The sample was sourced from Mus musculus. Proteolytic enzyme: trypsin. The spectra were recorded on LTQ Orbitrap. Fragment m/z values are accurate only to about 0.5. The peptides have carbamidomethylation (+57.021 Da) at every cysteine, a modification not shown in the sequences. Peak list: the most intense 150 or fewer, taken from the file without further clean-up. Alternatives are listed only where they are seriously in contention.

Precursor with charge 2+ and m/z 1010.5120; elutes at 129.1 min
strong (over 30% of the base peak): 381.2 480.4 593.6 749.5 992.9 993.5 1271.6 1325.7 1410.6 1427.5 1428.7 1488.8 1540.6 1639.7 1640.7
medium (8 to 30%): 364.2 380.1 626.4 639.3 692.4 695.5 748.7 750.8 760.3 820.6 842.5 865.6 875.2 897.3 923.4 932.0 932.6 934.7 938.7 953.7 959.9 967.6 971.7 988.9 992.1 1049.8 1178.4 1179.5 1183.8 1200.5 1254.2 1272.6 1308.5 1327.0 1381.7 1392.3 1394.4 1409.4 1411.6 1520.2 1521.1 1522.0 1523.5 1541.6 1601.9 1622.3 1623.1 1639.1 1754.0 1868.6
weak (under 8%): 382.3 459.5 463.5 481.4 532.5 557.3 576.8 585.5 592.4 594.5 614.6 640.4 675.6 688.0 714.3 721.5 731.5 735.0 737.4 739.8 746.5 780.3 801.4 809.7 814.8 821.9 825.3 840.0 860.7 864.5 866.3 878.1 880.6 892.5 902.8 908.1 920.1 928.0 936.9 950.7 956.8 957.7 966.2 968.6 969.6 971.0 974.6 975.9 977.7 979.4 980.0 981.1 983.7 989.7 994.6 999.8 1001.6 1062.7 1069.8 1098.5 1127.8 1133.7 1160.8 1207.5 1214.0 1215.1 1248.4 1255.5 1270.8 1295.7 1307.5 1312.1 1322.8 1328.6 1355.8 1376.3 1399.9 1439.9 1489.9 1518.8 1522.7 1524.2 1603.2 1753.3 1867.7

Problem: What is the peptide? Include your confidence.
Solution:
1. DGVFLYFEDNAGVIVNNK(+6) (confidence 99%)

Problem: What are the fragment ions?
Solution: y3-17 (364.2) | y3 (381.2) | y3 iso1 (382.3) | y4 (480.4) | y4 iso1 (481.4) | y5 (593.6) | y5 iso1 (594.5) | y6 (692.4) | b6 (695.5) | y7-18 (731.5) | y7 (749.5) | y8 (820.6) | b7 (842.5) | y15^2+ (875.2) | y9 (934.7) | b8 (971.7) | y10 (1049.8) | y11-18 (1160.8) | y11 (1178.4) | y11 iso1 (1179.5) | b10 (1200.5) | b11 (1271.6) | b11 iso1 (1272.6) | y12 (1325.7) | b12 (1328.6) | b13-17 (1410.6) | b13-17 iso1 (1411.6) | b13 (1427.5) | b13 iso1 (1428.7) | y13 (1488.8) | y13 iso1 (1489.9) | b14-18 (1522.7) | b14 (1540.6) | b14 iso1 (1541.6) | y14 (1601.9) | b15 (1639.7) | b15 iso1 (1640.7) | b16 (1754.0)

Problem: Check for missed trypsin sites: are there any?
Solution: No missed cleavages.

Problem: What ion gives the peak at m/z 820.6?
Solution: You are looking at y8 at m/z 820.6, which corresponds to the last 8 residues (AGVIVNNK), charge 1+.

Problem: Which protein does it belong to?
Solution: Large ribosomal subunit protein uL14 (Rpl23, P62830), residues 92 to 109.

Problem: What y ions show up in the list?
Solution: y3, y4, y5, y6, y7, y8, y9, y10, y11, y12, y13, y14 and y15.